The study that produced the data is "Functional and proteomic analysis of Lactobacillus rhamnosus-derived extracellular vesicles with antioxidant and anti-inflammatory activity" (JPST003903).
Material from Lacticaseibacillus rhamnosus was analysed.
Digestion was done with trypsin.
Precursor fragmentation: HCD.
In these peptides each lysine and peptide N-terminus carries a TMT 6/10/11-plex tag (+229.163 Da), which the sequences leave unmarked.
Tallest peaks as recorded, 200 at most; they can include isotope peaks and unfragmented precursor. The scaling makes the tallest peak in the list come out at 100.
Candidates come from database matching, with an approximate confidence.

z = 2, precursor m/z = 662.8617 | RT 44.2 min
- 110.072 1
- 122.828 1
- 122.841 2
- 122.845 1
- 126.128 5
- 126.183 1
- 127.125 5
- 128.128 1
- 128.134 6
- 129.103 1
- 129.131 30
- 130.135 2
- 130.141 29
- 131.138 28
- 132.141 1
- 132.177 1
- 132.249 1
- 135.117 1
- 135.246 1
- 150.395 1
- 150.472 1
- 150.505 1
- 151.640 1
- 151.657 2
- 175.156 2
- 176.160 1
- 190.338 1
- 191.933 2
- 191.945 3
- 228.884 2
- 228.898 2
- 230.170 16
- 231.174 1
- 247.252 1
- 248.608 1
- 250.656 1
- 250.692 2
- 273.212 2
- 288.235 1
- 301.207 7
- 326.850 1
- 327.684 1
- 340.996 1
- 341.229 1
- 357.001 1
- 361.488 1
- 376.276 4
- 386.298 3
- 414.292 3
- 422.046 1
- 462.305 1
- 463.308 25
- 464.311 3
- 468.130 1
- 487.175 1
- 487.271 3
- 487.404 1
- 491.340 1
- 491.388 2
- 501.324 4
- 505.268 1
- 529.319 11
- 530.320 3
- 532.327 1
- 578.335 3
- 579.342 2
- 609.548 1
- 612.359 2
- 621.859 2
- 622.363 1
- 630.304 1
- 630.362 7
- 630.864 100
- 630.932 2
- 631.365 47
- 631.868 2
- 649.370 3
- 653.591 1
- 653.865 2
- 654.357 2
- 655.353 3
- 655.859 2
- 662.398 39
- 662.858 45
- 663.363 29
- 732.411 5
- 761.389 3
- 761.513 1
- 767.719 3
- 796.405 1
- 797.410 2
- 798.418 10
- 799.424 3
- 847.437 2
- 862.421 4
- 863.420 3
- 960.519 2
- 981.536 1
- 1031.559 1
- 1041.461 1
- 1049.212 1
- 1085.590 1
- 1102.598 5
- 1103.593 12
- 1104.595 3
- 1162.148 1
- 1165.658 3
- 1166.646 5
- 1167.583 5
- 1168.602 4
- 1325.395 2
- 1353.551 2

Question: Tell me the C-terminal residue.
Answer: K, that is, lysine.

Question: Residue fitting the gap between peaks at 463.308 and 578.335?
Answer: Measured gap 115.027 versus residue mass 115.027: a match to asparagine (N) with deamidation.

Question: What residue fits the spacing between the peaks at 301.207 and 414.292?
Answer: The observed gap, 113.085, agrees with the residue mass of leucine or isoleucine (L/I), 113.084.

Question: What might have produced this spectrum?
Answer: AIDM[Oxidation]AN[Deamidated]SK
Match confidence: 0.99
Other candidates: -

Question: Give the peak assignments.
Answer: 126.128 = tag reporter; 127.125 = tag reporter; 128.128 = tag reporter; 128.134 = tag reporter; 129.131 = tag reporter; 130.135 = tag reporter; 130.141 = tag reporter; 131.138 = tag reporter; 132.141 = tag reporter isotope; 230.170 = whole tag; 231.174 = whole tag isotope; 273.212 = a1; 301.207 = b1; 376.276 = y1; 386.298 = a2; 414.292 = b2; 463.308 = y2; 464.311 = y2 isotope; 501.324 = a3; 529.319 = b3; 530.320 = b3 isotope; 578.335 = y3; 579.342 = y3 isotope; 612.359 = b4-CH4SO; 630.864 = parent-CH4SO++; 631.365 = y4-H2O; 649.370 = y4; 662.858 = parent++; 663.363 = parent++ isotope; 732.411 = y5-CH4SO; 796.405 = y5; 798.418 = b6-CH4SO; 799.424 = b6-CH4SO isotope; 847.437 = y6-CH4SO; 862.421 = b6; 863.420 = b6 isotope; 960.519 = y7-CH4SO

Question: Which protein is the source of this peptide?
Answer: Small ribosomal subunit protein bS20 (rpsT, A0A853J3Y5), residues 56 to 63.

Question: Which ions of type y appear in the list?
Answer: y1, y2, y3, y4 and y5.